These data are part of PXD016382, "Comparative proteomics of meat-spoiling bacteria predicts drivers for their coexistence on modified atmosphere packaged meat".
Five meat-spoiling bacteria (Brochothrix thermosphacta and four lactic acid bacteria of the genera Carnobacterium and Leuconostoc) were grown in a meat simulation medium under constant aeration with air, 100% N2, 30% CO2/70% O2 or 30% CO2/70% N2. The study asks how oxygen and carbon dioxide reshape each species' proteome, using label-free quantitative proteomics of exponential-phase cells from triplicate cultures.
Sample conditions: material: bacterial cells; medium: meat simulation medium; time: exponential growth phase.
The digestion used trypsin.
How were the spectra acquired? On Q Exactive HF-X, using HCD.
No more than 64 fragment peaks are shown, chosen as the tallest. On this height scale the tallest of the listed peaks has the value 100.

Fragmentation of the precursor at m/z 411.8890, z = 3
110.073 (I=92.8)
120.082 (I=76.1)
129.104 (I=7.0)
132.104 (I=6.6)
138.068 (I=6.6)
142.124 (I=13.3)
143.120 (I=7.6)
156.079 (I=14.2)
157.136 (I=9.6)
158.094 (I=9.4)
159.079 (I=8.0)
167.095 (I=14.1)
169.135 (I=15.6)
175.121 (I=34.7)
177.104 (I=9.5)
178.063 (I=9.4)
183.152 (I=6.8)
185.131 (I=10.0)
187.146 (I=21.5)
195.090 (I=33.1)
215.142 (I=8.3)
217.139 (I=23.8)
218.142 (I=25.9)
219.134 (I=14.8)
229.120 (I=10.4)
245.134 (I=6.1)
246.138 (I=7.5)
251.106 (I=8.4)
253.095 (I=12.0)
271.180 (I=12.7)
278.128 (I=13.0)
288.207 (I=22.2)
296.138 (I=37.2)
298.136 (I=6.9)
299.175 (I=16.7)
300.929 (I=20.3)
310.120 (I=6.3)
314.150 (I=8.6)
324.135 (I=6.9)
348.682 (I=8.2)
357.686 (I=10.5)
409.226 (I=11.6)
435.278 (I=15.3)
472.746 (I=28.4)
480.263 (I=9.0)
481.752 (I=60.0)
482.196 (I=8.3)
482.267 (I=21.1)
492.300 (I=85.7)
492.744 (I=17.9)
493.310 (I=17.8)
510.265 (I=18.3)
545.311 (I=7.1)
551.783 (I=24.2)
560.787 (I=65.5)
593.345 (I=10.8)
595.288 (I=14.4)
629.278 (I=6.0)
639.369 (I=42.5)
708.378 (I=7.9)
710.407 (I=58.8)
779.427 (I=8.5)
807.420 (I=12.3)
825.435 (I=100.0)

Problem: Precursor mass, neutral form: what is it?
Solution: 1232.645 Da, calculated as (m/z − 1.00728) × 3.

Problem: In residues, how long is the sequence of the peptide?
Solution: 11 residues.

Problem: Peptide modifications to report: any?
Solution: Yes. On the peptide: deamidation on N5.

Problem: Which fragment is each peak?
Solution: 175.121 (y1) | 288.207 (y2) | 435.278 (y3) | 218.142 (y3 2+) | 492.300 (y4) | 639.369 (y5) | 710.407 (y6) | 825.435 (y7) | 481.752 (y8 2+) | 510.265 (y9 2+) | 560.787 (y10 2+) | 215.142 (b2) | 409.226 (b4) | 595.288 (b6) | 158.094 (y1-NH3) | 271.180 (y2-NH3) | 551.783 (y10-H2O 2+) | 187.146 (a2) | 159.079 (TG internal) | 167.095 (GH-CO internal) | 195.090 (GH internal) | 253.095 (HN[Deamidated] internal) | 278.128 (TGH-H2O internal) | 296.138 (TGH internal) | 310.120 (GHN[Deamidated] internal) | 324.135 (HN[Deamidated]A internal) | 110.073 (immonium H) | 120.082 (immonium F)

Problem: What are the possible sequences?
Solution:
1) ITGHN[Deamidated]AFGFLR, 99%

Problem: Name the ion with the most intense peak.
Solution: The signal at m/z 825.435 is annotated y7: the last 7 residues (NAFGFLR), charge 1+.